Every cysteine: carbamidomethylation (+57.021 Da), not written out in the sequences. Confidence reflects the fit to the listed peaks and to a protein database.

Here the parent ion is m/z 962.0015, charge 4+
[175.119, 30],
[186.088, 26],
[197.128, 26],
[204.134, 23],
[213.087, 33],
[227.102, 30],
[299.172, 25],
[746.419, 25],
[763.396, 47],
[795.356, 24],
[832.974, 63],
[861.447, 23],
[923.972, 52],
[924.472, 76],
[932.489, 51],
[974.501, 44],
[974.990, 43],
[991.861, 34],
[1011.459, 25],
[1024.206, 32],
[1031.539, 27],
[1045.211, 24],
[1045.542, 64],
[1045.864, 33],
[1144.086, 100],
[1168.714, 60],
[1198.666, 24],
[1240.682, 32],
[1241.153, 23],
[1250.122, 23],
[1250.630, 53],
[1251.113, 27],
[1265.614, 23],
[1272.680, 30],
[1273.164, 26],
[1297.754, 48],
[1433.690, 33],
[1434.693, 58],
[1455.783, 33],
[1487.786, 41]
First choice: AGITANAICPGYIATEM[Oxidation]VM[Oxidation]AIPEKVRDSIVAGIPAGR
Certainty: 60%
What each peak is: y1 175.12, y16 2+ 832.97, y28 3+ 991.86, y29 3+ 1045.21, y29 3+ iso1 1045.54

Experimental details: Species in the dataset: Alteromonas macleodii and Ruegeria pomeroyi DSS-3. Recorded for this sample: strain: DSS-3; material: cells; medium: glucose + acetate. Digestion protease: trypsin. The mass spectrometer used for acquisition was Orbitrap Fusion.